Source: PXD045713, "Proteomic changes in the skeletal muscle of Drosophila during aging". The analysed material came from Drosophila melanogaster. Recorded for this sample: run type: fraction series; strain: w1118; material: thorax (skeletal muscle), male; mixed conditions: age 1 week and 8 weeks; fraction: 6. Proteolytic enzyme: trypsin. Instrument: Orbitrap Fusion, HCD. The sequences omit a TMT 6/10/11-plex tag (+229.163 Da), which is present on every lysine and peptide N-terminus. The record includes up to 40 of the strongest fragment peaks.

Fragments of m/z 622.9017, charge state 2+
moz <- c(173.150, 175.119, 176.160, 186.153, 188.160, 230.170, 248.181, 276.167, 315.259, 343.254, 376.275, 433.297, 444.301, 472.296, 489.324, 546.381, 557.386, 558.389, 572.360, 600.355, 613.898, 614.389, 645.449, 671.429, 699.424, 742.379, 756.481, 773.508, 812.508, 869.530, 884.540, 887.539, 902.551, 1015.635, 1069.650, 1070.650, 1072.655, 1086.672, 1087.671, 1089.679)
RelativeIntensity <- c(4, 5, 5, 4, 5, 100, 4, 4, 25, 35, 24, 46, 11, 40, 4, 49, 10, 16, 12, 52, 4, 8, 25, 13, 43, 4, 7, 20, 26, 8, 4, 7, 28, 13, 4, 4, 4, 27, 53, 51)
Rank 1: LEQVLGK
Est. probability: 99%
PTMs: only the fixed ones | Mass error: -1.4 ppm | Explained intensity: 72% | Backbone bonds with an ion: 6 of 6 | Protein match: Dynactin subunit 2 (DCTN2-p50, Q7K2D2) | Location: 153-159 | Taxon: Drosophila melanogaster
Fragment annotation:
mz,ion
230.170,tag ion
315.259,a1
343.254,b1
376.275,y1
433.297,y2
444.301,a2
472.296,b2
546.381,y3
572.360,a3
600.355,b3
613.898,prec-H2O^2
614.389,prec-NH3^2
645.449,y4
671.429,a4
699.424,b4
756.481,y5-NH3
773.508,y5
812.508,b5
869.530,b6
884.540,y6-H2O
902.551,y6